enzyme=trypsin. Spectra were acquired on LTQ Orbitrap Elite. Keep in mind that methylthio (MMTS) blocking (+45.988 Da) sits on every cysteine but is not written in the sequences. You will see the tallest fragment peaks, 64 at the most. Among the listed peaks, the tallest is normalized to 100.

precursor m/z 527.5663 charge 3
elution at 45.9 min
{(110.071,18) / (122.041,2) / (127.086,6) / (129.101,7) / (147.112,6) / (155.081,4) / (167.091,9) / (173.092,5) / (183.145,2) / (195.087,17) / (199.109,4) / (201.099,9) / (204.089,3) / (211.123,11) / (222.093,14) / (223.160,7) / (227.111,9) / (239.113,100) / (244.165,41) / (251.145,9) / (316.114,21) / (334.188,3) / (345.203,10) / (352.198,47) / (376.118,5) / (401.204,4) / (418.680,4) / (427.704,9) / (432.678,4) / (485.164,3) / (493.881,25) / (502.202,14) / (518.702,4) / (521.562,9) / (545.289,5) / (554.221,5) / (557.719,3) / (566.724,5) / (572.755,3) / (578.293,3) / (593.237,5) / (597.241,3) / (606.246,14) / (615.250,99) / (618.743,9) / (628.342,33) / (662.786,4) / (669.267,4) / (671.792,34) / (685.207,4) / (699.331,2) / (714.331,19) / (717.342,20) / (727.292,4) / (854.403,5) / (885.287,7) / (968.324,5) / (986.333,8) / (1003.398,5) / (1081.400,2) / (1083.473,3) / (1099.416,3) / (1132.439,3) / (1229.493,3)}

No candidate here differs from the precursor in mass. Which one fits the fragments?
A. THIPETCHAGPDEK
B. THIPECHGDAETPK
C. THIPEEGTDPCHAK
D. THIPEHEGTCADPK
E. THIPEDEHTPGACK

It is B, THIPECHGDAETPK.

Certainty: very high
Ion assignments:
- 110.071: imm(H)
- 129.101: y1-H2O
- 147.112: y1
- 167.091: internal HG-CO
- 195.087: internal HG
- 199.109: internal TP
- 239.113: b2
- 244.165: y2
- 316.114: internal DAE
- 334.188: b3-H2O
- 352.198: b3
- 427.704: y8 2+
- 432.678: b7 2+
- 493.881: y13 3+
- 502.202: y9 2+
- 518.702: b9 2+
- 521.562: parent-H2O 3+
- 545.289: y5
- 554.221: b10 2+
- 557.719: y10-H2O 2+
- 566.724: y10 2+
- 578.293: b5
- 606.246: y11-H2O 2+
- 615.250: y11 2+
- 618.743: b11 2+
- 662.786: y12-H2O 2+
- 669.267: b12 2+
- 671.792: y12 2+
- 685.207: internal PECHGD
- 699.331: y7-H2O
- 717.342: y7
- 727.292: b6
- 854.403: y8
- 1003.398: y9
- 1132.439: y10
- 1229.493: y11